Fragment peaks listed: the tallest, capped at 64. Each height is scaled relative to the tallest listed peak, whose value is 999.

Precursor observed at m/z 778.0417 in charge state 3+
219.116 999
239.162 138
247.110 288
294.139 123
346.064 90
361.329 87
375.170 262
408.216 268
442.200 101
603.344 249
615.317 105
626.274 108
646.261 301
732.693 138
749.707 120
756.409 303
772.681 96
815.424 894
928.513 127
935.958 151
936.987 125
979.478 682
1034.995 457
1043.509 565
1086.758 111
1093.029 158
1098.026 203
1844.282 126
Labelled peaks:
a2 219.116
b2 247.110
b3 375.170
y7²⁺ 408.216
y5 603.344
b11²⁺ 646.261
y13²⁺ 756.409
y7 815.424
y8 928.513
y16²⁺ 935.958
y18-NH3²⁺ 1034.995
y18²⁺ 1043.509
y19²⁺ 1093.029
Proposed sequence: M[Oxidation]VQSEDDARQDIIPDVEISR (confidence 99%)
Source protein: MAP kinase-activating death domain protein (MADD, Q8WXG6); Taxon: Homo sapiens; Measured neutral mass: 2331.103 Da

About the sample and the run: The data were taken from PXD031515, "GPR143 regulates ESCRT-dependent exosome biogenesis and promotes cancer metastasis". The sample analysed here came from Homo sapiens. Note that the instrument was Q Exactive.